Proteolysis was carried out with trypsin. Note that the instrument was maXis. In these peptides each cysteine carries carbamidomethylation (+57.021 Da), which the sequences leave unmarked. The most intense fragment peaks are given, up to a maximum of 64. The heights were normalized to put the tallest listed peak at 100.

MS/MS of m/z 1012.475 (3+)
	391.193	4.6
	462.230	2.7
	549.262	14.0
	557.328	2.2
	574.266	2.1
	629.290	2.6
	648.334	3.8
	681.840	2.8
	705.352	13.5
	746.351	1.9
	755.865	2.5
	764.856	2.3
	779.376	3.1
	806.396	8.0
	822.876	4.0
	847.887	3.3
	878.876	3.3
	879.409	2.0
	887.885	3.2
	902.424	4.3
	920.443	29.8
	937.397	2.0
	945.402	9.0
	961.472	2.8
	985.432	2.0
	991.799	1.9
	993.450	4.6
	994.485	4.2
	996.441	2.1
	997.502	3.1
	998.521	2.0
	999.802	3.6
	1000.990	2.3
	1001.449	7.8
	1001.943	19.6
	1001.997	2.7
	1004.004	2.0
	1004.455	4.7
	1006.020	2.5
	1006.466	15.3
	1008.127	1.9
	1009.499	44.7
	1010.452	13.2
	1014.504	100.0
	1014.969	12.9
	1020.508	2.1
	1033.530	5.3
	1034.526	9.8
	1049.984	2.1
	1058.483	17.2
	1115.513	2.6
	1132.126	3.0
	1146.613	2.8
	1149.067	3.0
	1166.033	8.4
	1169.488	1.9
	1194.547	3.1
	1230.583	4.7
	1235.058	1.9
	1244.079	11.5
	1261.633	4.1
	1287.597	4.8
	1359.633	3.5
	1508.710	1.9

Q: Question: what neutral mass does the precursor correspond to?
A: 3034.403 Da [(m/z − 1.00728) × 3].

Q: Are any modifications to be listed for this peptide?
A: Yes; oxidation on M3.

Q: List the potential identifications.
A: {"VAM[+15.9949]QQSATDHATGTIDMDLINTGVSASER": "98%"}

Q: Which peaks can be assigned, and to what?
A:
y3: 391.193
y4: 462.230
y5: 549.262
y6: 648.334
y7: 705.352
y8: 806.396
y9: 920.443
y10: 1033.530
y11: 1146.613
y12: 1261.633
y26++: 1359.633
b5: 574.266
b15++: 764.856
b17++: 887.885
b18++: 945.402
b19++: 1001.943
b20++: 1058.483
b21++: 1115.513
b22++: 1166.033
b23++: 1194.547
b24++: 1244.079
b25++: 1287.597
y9-H2O: 902.424
b17-H2O++: 878.876
b20-NH3++: 1049.984
b24-H2O++: 1235.058
precursor-H2O+++: 1006.466

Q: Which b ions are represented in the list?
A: b5, b15, b17, b18, b19, b20, b21, b22, b23, b24 and b25.

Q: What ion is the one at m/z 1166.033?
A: At m/z 1166.033 the ion is b22++, which denotes the first 22 residues (VAMQQSATDHATGTIDMDLINT), charge 2+.

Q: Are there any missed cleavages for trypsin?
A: The peptide contains none.

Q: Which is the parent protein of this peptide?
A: DNA replication licensing factor MCM4 (MCM4, Q0WVF5), residues 746 to 774 (other genes whose proteins hold it: 2).